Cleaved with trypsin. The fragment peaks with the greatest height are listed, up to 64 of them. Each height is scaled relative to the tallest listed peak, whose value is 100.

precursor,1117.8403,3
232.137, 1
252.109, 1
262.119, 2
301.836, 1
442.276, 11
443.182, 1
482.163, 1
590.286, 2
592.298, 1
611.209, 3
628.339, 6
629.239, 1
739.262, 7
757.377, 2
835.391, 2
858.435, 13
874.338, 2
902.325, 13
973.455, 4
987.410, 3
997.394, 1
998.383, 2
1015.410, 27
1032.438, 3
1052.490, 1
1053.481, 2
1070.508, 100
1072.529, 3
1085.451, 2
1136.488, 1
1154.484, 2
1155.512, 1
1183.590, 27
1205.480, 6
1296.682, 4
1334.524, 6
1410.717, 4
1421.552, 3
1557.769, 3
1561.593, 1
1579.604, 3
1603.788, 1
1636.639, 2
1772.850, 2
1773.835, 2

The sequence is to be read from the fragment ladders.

The precursor ion (m/z 1117.8403, charge 3+) has a neutral mass of 3350.499 Da.

The y series goes from the C-terminus, and its starting value is water plus a proton (19.018):
y2 232.137: +213.119 = perhaps G + R, or N + V (order unknown)
y4 442.276: +210.139 = perhaps L/I + P (order unknown)
y? 628.339: +186.063 = perhaps W, or A + D, or E + G (order unknown)
y? 757.377: +129.038 = E
y? 858.435: +101.058 = T
y? 973.455: +115.020 = D
y? 1070.508: +97.053 = P
y? 1183.590: +113.082 = L/I
y? 1296.682: +113.092 = L/I
y? 1410.717: +114.035 = N
y? 1557.769: +147.052 = F
y? 1772.850: +215.081 = perhaps N + T, or Q + S (order unknown)
Last y ion to MH+: 1578.66 = an unassigned stretch

For the b series, read from the N-terminus and start from a proton (1.007):
b2 252.109: +251.102 = perhaps H + N (order unknown)
b4 482.163: +230.054 = a gap consistent with D + D
b5 611.209: +129.046 = E
b6 739.262: +128.053 = Q
b7 902.325: +163.063 = Y
b8 1015.410: +113.085 = L/I
b9 1205.480: +190.070 = W(+3.99)
b10 1334.524: +129.044 = E
b11 1421.552: +87.028 = S
b13 1579.604: +158.052 = perhaps A + S, or G + T (order unknown)
b14 1636.639: +57.035 = G

The complement of y 1557.769 lies 158.11 from b 1636.639: an unassigned stretch

Result: [gap 251.102][gap 230.054]EQYLW[+3.9949]ES[gap 158.052]G[gap 158.11]FNLLPDTE[gap 186.063][gap 210.139][gap 213.119], incomplete where a mass is shown. Leu and Ile weigh the same, so both are written L.

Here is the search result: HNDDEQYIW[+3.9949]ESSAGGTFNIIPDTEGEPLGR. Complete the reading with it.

- HN: calculated 251.102, observed 251.102
- DD: calculated 230.054, observed 230.054
- SA: calculated 158.069, observed 158.052
- GT: calculated 158.069, observed 158.11
- GE: calculated 186.064, observed 186.063
- PL: calculated 210.137, observed 210.139
- GR: calculated 213.123, observed 213.119
Its calculated mass is 3350.496 Da, and the precursor gives 3350.499.

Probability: 90%
Peak annotations: 232.137 y2, 252.109 b2, 262.119 int FN, 442.276 y4, 482.163 b4, 592.298 y11²⁺, 611.209 b5, 628.339 y6, 629.239 int PDTEGE, 739.262 b6, 757.377 y7, 858.435 y8, 902.325 b7, 973.455 y9, 987.410 a8, 997.394 b8-H2O, 998.383 b8-NH3, 1015.410 b8, 1052.490 y10-H2O, 1053.481 y10-NH3, 1070.508 y10, 1183.590 y11, 1205.480 b9, 1296.682 y12, 1334.524 b10, 1410.717 y13, 1421.552 b11, 1557.769 y14, 1561.593 b13-H2O, 1579.604 b13, 1636.639 b14, 1772.850 y17